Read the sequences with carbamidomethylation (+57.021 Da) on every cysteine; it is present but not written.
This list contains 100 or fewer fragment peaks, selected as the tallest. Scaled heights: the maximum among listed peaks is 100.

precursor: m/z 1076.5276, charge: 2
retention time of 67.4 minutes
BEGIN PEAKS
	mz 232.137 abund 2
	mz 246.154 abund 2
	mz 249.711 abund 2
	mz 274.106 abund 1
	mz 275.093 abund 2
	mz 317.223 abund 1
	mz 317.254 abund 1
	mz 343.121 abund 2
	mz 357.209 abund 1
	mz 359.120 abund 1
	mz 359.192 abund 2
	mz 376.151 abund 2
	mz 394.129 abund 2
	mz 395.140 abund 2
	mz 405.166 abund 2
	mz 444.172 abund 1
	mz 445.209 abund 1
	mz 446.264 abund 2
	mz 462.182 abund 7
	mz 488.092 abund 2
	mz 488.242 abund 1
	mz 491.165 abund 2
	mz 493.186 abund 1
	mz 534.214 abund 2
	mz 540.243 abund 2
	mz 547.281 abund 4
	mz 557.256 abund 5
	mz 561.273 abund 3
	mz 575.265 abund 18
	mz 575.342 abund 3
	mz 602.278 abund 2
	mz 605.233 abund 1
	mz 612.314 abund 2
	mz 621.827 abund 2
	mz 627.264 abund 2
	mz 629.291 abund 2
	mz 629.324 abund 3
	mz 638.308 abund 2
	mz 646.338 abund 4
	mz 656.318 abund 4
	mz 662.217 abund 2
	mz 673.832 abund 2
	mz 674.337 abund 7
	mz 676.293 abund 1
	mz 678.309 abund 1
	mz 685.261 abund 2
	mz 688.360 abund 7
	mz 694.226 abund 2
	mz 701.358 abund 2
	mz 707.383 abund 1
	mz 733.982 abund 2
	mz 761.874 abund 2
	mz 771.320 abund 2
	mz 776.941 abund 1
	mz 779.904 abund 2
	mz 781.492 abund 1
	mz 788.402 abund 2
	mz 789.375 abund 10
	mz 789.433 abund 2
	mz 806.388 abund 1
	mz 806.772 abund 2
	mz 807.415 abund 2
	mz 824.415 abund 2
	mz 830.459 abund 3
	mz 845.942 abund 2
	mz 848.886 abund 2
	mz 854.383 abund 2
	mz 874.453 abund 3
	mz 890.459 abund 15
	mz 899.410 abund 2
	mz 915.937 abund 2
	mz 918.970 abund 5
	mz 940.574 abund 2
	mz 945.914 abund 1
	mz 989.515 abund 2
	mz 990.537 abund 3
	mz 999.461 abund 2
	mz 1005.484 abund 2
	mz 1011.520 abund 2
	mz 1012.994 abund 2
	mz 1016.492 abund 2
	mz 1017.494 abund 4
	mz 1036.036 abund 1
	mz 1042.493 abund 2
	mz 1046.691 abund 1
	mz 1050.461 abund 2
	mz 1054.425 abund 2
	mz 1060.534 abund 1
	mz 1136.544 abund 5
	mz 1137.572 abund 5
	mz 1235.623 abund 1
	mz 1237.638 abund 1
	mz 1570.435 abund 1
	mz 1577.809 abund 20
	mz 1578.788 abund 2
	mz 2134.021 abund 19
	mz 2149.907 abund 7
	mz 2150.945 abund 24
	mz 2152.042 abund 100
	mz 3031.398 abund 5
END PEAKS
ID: STESGIVDQVM[Oxidation]VTTNQEGLK
ID confidence: very high
Modifications: oxidation on M11 | Calculated mass: 2151.0365 Da | Matched intensity: 53% | Backbone bonds with an ion: 12 of 19 | Source protein: DNA-directed RNA polymerase II subunit RPB2 (rpb2, Q02061) | Protein's organism: Schizosaccharomyces pombe | Observed mass: 2151.041 Da | Order not shown by the fragments: S1-S4, N15-Q16, G18-K20
Labelled peaks: {"internal ESG": 274.106, "y3": 317.223, "b4": 405.166, "b5-18": 444.172, "y4": 446.264, "b5": 462.182, "b6-18": 557.256, "b6": 575.265, "a7": 646.338, "b7-18": 656.318, "y12-17^2": 673.832, "b7": 674.337, "y6": 688.360, "b8": 789.375, "y15^2": 845.942, "y16^2": 874.453, "y8": 890.459, "b9-18": 899.410, "y9": 989.515, "b10-17": 999.461, "b10": 1016.492, "y10": 1136.544, "y11": 1235.623, "y14": 1577.809, "precursor": 2152.042}

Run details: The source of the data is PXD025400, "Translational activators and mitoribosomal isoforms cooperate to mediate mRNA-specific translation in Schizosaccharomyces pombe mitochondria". The sample analysed here came from Schizosaccharomyces pombe 927. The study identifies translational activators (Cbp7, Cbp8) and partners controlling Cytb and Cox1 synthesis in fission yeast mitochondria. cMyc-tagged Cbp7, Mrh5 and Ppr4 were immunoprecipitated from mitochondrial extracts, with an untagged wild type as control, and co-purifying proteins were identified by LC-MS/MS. Sample conditions: material: mitochondria; extract: anti-cMyc immunoprecipitate. The protease used was trypsin. The instrument used was timsTOF Pro.